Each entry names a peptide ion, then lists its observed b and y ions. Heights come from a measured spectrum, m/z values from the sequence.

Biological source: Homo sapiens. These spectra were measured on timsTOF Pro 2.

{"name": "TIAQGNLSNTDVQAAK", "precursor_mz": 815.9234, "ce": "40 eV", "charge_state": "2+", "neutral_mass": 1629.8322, "masses": [215.139, 286.176, 289.187, 414.235, 417.246, 471.256, 516.314, 585.299, 631.341, 698.383, 732.389, 785.415, 846.432, 899.458, 933.464, 1000.506, 1046.548, 1115.533, 1160.591, 1214.601, 1217.612, 1342.660, 1345.671, 1416.708, 1484.734], "heights": [31, 69, 82, 49, 40, 36, 42, 55, 40, 52, 52, 50, 31, 23, 100, 50, 62, 21, 66, 34, 44, 69, 32, 15, 7], "ann": ["b2", "b3", "y3", "b4", "y4", "b5", "y5", "b6", "y6", "b7", "y7", "b8", "y8", "b9", "y9", "b10", "y10", "b11", "y11", "b12", "y12", "b13", "y13", "y14", "b15"]}

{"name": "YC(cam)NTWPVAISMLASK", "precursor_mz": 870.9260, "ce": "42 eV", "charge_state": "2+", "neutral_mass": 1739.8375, "masses": [305.182, 324.101, 418.266, 438.144, 539.192, 549.307, 636.339, 725.271, 749.423, 820.460, 822.324, 919.528, 921.392, 1016.581, 1105.514, 1202.660, 1303.708, 1417.751, 1436.670, 1577.781], "heights": [16, 21, 15, 11, 35, 11, 30, 24, 17, 16, 10, 16, 7, 100, 9, 13, 6, 6, 8, 5], "ann": ["y3", "b2", "y4", "b3", "b4", "y5", "y6", "b5", "y7", "y8", "b6", "y9", "b7", "y10", "b9", "y11", "y12", "y13", "b12", "y14"]}

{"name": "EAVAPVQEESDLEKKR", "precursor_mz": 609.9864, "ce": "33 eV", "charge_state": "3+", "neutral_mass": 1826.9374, "masses": [502.772, 567.293, 631.323, 680.857, 729.383, 824.415], "heights": [86, 72, 71, 54, 100, 54], "ann": ["y8^2+", "y9^2+", "y10^2+", "y11^2+", "y12^2+", "b8"]}

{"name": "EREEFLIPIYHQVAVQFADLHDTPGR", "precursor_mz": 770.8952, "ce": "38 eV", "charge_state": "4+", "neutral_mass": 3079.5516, "masses": [329.193, 341.667, 398.209, 415.194, 430.241, 455.723, 459.240, 491.241, 507.766, 544.236, 545.268, 564.775, 645.840, 678.339, 682.327, 691.305, 713.857, 714.370, 763.392, 778.399, 795.411, 804.389, 827.421, 827.933, 863.452, 895.950, 910.438, 912.986, 917.473, 977.015, 977.482, 981.475, 1050.549, 1082.550, 1127.609, 1128.543, 1143.581, 1200.123, 1256.602, 1290.673, 1355.670, 1426.707, 1555.790], "heights": [52, 62, 75, 34, 42, 38, 75, 51, 61, 36, 86, 94, 71, 30, 92, 38, 41, 52, 53, 67, 76, 48, 47, 43, 100, 37, 67, 55, 85, 28, 38, 70, 28, 49, 40, 31, 40, 52, 12, 21, 18, 23, 26], "ann": ["y3", "y6^2+", "y7^2+", "b3", "y4", "y8^2+", "b7^2+", "y9^2+", "b8^2+", "b4", "y5", "y10^2+", "b10^2+", "y12^2+", "y6", "b5", "y13^2+", "b11^2+", "y14^2+", "b12^2+", "y7", "b6", "y15^2+", "b13^2+", "b14^2+", "y16^2+", "y8", "b15^2+", "b7", "b16^2+", "y17^2+", "y9", "b17^2+", "y19^2+", "b9", "y10", "b19^2+", "b20^2+", "y11", "b10", "y12", "y13", "b12"]}

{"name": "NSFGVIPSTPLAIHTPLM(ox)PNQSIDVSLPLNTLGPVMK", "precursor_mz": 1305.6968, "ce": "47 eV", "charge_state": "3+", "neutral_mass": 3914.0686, "masses": [406.172, 430.239, 505.241, 531.296, 618.325, 745.428, 802.409, 1069.607, 1116.578, 1190.634, 1274.149, 1323.683, 1506.817], "heights": [72, 8, 77, 58, 63, 58, 72, 24, 71, 88, 100, 40, 46], "ann": ["b4", "y8^2+", "b5", "y5", "b6", "y7", "b8", "y10", "b21^2+", "y22^2+", "b24^2+", "b25^2+", "y28^2+"]}

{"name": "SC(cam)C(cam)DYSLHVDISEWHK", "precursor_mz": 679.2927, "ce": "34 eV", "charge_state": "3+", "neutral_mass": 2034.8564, "masses": [248.070, 284.172, 408.101, 470.251, 507.256, 512.187, 561.721, 575.786, 599.294, 619.234, 675.844, 686.191, 686.326, 757.375, 799.410, 814.889, 886.307, 894.904, 914.437, 945.383, 974.919, 1013.505, 1023.366, 1150.564, 1237.461, 1263.648], "heights": [62, 33, 18, 26, 21, 28, 37, 25, 24, 19, 16, 21, 22, 40, 27, 32, 18, 100, 24, 35, 19, 37, 14, 7, 15, 21], "ann": ["b2", "y2", "b3", "y3", "y8^2+", "b8^2+", "b9^2+", "y9^2+", "y4", "b10^2+", "y11^2+", "b5", "y5", "y12^2+", "y6", "y13^2+", "b7", "y14^2+", "y7", "b15^2+", "y15^2+", "y8", "b8", "y9", "b10", "y10"]}

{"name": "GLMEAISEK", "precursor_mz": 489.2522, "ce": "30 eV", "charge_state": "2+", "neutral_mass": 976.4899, "masses": [363.187, 476.271, 547.309, 676.351, 807.392], "heights": [56, 66, 48, 65, 100], "ann": ["y3", "y4", "y5", "y6", "y7"]}

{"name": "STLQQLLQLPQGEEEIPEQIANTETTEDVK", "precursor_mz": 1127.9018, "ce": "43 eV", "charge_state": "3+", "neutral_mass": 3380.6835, "masses": [430.230, 558.288, 591.298, 671.372, 674.833, 784.456, 787.881, 821.389, 844.423, 912.515, 922.436, 1025.599, 1036.479, 1107.516, 1122.652, 1130.527, 1179.053, 1220.600, 1235.595, 1250.710, 1299.625, 1477.702, 1574.754, 1687.839], "heights": [52, 36, 51, 8, 27, 54, 100, 29, 17, 67, 44, 54, 38, 40, 19, 24, 55, 19, 50, 6, 42, 52, 25, 16], "ann": ["b4", "b5", "y5", "b6", "y12^2+", "b7", "y14^2+", "y7", "y15^2+", "b8", "y8", "b9", "y9", "y10", "b10", "y20^2+", "y21^2+", "y11", "y22^2+", "b11", "y23^2+", "y13", "y14", "y15"]}

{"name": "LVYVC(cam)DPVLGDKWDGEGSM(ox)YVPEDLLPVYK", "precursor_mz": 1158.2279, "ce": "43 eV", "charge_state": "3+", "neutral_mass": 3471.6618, "masses": [475.292, 506.297, 537.297, 619.381, 635.322, 750.349, 785.397, 946.470, 995.964, 1057.493, 1059.554, 1069.482, 1073.588, 1121.540, 1151.014, 1172.656, 1200.548, 1207.565, 1264.107, 1419.681, 1582.254, 1630.762], "heights": [82, 37, 78, 41, 43, 49, 84, 85, 9, 100, 34, 70, 52, 64, 55, 60, 53, 69, 47, 25, 7, 28], "ann": ["b4", "y4", "y9^2+", "y5", "b5", "b6", "y13^2+", "b8", "b18^2+", "y18^2+", "b9", "b19^2+", "y9", "y19^2+", "b20^2+", "y10", "b21^2+", "y21^2+", "y22^2+", "y25^2+", "b28^2+", "y28^2+"]}

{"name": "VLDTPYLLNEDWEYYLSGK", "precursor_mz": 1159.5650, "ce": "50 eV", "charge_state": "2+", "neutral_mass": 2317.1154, "masses": [404.250, 429.234, 567.314, 689.350, 802.435, 1045.499, 1158.604], "heights": [56, 16, 69, 64, 100, 44, 61], "ann": ["y4", "b4", "y5", "b6", "b7", "y8", "b10"]}